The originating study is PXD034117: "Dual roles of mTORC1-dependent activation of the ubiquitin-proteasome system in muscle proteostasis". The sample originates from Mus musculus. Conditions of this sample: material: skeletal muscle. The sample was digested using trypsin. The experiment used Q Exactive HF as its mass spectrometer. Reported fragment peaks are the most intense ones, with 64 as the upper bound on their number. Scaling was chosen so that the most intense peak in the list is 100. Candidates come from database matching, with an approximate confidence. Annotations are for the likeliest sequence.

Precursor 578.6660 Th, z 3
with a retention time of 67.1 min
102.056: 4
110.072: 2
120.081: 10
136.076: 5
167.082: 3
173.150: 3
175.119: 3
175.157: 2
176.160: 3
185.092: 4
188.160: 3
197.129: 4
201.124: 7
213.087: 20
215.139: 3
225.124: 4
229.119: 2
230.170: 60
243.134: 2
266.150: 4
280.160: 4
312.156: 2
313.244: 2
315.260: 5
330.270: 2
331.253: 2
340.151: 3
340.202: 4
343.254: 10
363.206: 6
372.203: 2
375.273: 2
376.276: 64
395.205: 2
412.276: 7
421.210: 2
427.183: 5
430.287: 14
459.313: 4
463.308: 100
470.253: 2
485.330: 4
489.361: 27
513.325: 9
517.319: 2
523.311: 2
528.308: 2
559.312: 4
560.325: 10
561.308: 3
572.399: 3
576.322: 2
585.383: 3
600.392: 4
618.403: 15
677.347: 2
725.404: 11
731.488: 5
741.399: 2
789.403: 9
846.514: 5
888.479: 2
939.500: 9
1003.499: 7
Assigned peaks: 102.056 (immonium E); 230.170 (tag ion); 312.156 (internal PDV); 315.260 (a1); 343.254 (b1); 376.276 (y1); 412.276 (b2-18); 427.183 (internal PDVD); 430.287 (b2); 489.361 (y2); 513.325 (b3-64); 559.312 (b3-18); 600.392 (y3-18); 618.403 (y3); 725.404 (b5-64); 731.488 (y4); 789.403 (b5); 846.514 (y5); 888.479 (b6); 939.500 (b7-64); 1003.499 (b7)
Peptide candidates: {"[TMT6plex]-ISM[Oxidation]PDVDLELK[TMT6plex]": "99%"}
Mods: a TMT 6/10/11-plex tag on the N-terminus, oxidation on M3 and a TMT 6/10/11-plex tag on K11; Molecular formula: C71[13C]8H134N14[15N]2O24S; Monoisotopic mass: 1732.9687 Da; Precursor error: +4.3 ppm; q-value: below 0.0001; From protein: AHNAK nucleoprotein (Ahnak, E9Q616); Location: 4627-4637; Organism: Mus musculus; Measured neutral mass: 1732.976 Da; Stretches of unproven order: M3-D5